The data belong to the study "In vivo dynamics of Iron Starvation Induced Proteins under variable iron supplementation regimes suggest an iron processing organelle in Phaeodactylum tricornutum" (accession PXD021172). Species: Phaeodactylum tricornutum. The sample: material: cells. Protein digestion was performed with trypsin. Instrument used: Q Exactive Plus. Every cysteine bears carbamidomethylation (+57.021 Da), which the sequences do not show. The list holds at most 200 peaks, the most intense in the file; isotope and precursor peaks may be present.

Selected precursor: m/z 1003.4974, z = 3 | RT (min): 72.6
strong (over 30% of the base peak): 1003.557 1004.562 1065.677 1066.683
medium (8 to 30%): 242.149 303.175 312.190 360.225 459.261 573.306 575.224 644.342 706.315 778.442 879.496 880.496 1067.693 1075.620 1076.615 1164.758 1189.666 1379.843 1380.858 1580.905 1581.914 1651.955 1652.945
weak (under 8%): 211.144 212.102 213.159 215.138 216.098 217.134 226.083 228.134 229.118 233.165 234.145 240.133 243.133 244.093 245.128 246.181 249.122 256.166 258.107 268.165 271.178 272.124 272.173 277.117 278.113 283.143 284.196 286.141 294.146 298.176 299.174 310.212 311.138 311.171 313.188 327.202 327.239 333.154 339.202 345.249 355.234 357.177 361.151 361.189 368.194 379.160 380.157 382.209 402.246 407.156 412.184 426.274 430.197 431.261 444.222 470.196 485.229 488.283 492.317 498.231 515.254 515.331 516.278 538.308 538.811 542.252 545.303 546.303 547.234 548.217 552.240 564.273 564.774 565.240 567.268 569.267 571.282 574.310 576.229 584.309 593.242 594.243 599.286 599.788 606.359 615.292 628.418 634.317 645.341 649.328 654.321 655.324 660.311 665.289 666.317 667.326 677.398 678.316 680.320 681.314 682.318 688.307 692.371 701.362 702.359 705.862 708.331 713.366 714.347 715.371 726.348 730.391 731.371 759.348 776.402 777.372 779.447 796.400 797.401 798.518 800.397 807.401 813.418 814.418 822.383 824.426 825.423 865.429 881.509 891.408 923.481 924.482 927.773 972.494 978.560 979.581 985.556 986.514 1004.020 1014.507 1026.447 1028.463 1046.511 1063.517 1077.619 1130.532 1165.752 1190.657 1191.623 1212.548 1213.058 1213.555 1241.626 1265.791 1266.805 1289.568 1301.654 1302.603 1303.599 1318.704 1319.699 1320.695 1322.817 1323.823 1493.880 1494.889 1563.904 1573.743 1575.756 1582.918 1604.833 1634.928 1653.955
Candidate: EGGYWIANEGAGTVGDIENPVTTANFVVK [confident, 99%]
Molecular formula: C134H202N34O45; Share of listed intensity explained: 23%; Backbone bonds with an ion: 16 of 28; Protein match: Phytase-like domain-containing protein (PHATRDRAFT_47612, B7G4A0); Position in protein: 535-563
Peaks accounted for: 1075.620 (y(10)), 1076.615 (y(10) isotope), 879.496 (y(8)), 880.496 (y(8) isotope), 575.224 (b(5)-H2O), 706.315 (b(6)), 1189.666 (y(11)), 778.442 (y(7)), 246.181 (y(2)), 327.239 (y(3)-H2O), 677.398 (y(6)), 244.093 (b(3)), 593.242 (b(5)), 1318.704 (y(12)), 1077.619 (y(10) 2nd isotope), 986.514 (y(20)-NH3 2+), 606.359 (y(5)), 576.229 (b(5)-H2O isotope), 311.171 (int NPV), 688.307 (b(6)-H2O), 978.560 (y(9)), 565.240 (a(5)), 1301.654 (y(25) 2+), 1319.699 (y(12) isotope), 779.447 (y(7) isotope), 286.141 (int GDI), 1320.695 (y(12) 2nd isotope), 345.249 (y(3)), 226.083 (b(3)-H2O), 538.811 (y(10) 2+ isotope), 357.177 (int IEN), 492.317 (y(4)), 1289.568 (b(13)-NH3), 379.160 (a(4)), 298.176 (int PVT), 891.408 (b(8)), 361.189 (int NFV), 333.154 (int ANF), 407.156 (b(4)), 538.308 (y(10) 2+), 299.174 (int IAN), 594.243 (b(5) isotope), 258.107 (int EGA), 339.202 (y(6) 2+), 216.098 (a(3)), 272.124 (int VGD), 278.113 (int GGY), 759.348 (b(7)-H2O)
Probable co-eluting peptide: VAAIASNGGTVPGLAVILVGAR, charge 2, m/z 1003.59; its peaks: 242.149 (b(3)), 303.175 (y(3)), 355.234 (b(4)), 402.246 (y(4)), 426.274 (b(5)), 515.331 (y(5)), 628.418 (y(6)), 798.518 (y(8)), 1065.677 (y(11)), 1265.791 (y(13)), 1322.817 (y(14)), 1379.843 (y(15)), 1493.880 (y(16)), 1580.905 (y(17)), 1651.955 (y(18))